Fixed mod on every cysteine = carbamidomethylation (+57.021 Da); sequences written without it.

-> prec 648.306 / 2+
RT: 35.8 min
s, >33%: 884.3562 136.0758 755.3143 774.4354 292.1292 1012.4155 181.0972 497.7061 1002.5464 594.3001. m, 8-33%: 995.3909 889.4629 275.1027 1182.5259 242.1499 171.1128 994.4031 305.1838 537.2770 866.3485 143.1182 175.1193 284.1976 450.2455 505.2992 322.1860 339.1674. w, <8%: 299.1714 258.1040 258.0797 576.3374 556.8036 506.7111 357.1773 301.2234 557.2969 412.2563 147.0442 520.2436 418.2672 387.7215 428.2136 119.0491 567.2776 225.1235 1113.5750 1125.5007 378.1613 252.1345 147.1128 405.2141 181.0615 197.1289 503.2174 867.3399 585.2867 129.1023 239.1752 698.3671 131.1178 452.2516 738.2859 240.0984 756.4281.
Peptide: LGIQECGSQ[Deamidated]FR
Posterior probability: 99%
Modifications: deamidation on Q9
Monoisotopic mass: 1294.5976 Da
Intensity explained: 43%
Backbone bonds with an ion: 7 of 10
From protein: Protein Wnt-16 (WNT16, Q9UBV4)
Matched peaks:
175.1193,y1
322.1860,y2
755.3143,y6
378.1613,y6++
884.3562,y7
1012.4155,y8
506.7111,y8++
1125.5007,y9
1182.5259,y10
171.1128,b2
284.1976,b3
412.2563,b4
738.2859,y6-NH3
866.3485,y7-H2O
994.4031,y8-H2O
995.3909,y8-NH3
497.7061,y8-H2O++
143.1182,a2
242.1499,int. IQ
299.1714,int. GIQ
428.2136,int. GIQE

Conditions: Taxonomy: Homo sapiens. Digestion protease: trypsin. The fragments were produced by HCD.